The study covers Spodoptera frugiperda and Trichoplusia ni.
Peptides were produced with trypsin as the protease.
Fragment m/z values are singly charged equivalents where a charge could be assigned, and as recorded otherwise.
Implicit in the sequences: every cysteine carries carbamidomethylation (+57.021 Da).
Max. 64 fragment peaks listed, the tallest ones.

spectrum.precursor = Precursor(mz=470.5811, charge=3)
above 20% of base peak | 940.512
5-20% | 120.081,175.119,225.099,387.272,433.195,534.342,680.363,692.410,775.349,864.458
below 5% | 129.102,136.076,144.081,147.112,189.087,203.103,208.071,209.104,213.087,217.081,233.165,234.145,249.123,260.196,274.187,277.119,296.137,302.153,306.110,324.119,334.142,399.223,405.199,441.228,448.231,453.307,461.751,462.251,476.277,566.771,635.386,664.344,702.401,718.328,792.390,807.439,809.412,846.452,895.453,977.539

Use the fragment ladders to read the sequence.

Precursor m/z = 470.5811, charge = 3+, neutral mass = 1408.721 Da.

With water plus a proton (19.018) as the starting point, the y ladder from the C-terminus reads:
y1 175.119: +156.101 = R
y2 274.187: +99.068 = V
y3 387.272: +113.085 = L/I
y4 534.342: +147.070 = F
y5 635.386: +101.044 = T
y6 692.410: +57.024 = G
y7 807.439: +115.029 = D
y8 864.458: +57.019 = G
y9 977.539: +113.081 = L/I
Step from the final y ion to the whole peptide (MH+): 432.19 = an unresolved gap

b series, read from the N-terminus, starting from a proton (1.007):
b2 225.099: +224.092 = a gap consistent with H + S
b3 296.137: +71.038 = A
b4 433.195: +137.058 = H
b(n) 718.328: +285.133 = a gap consistent with E + R, or V + W
b(n) 775.349: +57.021 = G

What the steps support is <gap 224.092>AHLGDGTFLVR; they leave the rest open. L is written for L/I.

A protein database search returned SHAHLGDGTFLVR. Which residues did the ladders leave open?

SH weighs 224.091, for the gap of 224.092.
The whole peptide comes to 1408.721 Da, against 1408.721 measured.

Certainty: very high
Fragment annotation:
120.081	imm F
864.458	y8
534.342	y4
433.195	b4
387.272	y3
692.410	y6
175.119	y1
225.099	b2
775.349	b8
296.137	b3
807.439	y7
718.328	b7
846.452	y8-H2O
977.539	y9
405.199	a4
274.187	y2
635.386	y5
302.153	b6++